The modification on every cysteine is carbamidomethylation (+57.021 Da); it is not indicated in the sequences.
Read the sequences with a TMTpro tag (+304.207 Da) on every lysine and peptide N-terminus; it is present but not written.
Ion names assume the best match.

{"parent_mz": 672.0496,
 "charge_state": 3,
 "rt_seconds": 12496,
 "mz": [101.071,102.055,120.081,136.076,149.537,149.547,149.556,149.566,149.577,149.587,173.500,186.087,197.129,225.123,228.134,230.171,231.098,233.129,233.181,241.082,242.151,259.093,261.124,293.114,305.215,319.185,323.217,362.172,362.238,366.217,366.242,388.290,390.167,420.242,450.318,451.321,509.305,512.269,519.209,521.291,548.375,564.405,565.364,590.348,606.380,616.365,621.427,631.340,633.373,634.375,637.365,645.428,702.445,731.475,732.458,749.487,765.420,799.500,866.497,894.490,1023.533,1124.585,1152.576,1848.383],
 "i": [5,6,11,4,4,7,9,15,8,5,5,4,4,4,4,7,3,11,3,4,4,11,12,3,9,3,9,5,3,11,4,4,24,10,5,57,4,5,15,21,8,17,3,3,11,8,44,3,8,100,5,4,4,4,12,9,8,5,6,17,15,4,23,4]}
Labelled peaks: 451.321 y1, 564.405 y2, 621.427 y3, 749.487 y4, 420.242 b1, 521.291 b2, 634.375 b3, 894.490 b5, 1023.533 b6, 1152.576 b7, 731.475 y4-H2O, 732.458 y4-NH3, 616.365 b3-H2O, 606.380 a3, 866.497 a5, 1124.585 a7, 186.087 int QG, 231.098 int EE-CO, 233.129 int PY-CO, 241.082 int EE-H2O, 242.151 int LQ, 259.093 int EE, 261.124 int PY, 293.114 int YE, 390.167 int PYE, 519.209 int PYEE, 101.071 imm Q, 102.055 imm E, 136.076 imm Y, 305.215 cleaved tag
Shortlist:
1) DTLPYEELQGLK: 0.99
Mods: only the fixed ones
Formula: C79[13C]14H150N16[15N]4O28
Precursor mass error: -0.5 ppm
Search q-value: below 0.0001
Protein's organism: Mus musculus
Order not fixed by the main ion series: P4-Y5

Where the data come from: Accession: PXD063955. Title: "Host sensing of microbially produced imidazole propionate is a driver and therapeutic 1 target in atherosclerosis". Taxon: Mus musculus. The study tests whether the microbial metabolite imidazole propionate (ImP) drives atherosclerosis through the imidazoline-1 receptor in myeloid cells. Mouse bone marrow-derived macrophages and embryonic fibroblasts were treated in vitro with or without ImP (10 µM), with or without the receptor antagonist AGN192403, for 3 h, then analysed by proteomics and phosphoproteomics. Protein digestion was performed with trypsin. Data were collected with HCD fragmentation on Orbitrap Fusion.